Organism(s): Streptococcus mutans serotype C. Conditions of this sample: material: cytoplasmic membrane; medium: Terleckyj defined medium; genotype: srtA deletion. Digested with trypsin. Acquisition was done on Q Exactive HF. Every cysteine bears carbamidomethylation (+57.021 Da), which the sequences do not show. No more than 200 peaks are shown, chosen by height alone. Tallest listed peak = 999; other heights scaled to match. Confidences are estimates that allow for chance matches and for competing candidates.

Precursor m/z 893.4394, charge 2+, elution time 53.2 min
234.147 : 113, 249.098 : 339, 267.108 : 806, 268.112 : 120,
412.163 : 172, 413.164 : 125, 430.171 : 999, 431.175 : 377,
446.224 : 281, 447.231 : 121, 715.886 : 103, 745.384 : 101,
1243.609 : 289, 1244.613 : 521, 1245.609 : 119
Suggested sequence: EHYLPISSDGQLPDSK, high
Chemical formula: C78H120N20O28 | Calculated mass: 1784.8581 Da | Precursor mass error: +3.4 ppm | Intensity explained: 79% | Bonds covered: 5 of 15 | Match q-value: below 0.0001 | Protein match: Glycine--tRNA ligase beta subunit (glyS, Q8CWY5) | Residues: 431-446 | Observed mass: 1784.864 Da | Order taken from the database: E1-H2, P5-L12, P13-D14, S15-K16
Fragment ions: [(234.147, "y2"), (446.224, "y4"), (1243.609, "y12"), (267.108, "b2"), (430.171, "b3"), (249.098, "b2-18"), (412.163, "b3-18"), (268.112, "b2 M+1"), (431.175, "b3 M+1"), (447.231, "y4 M+1")]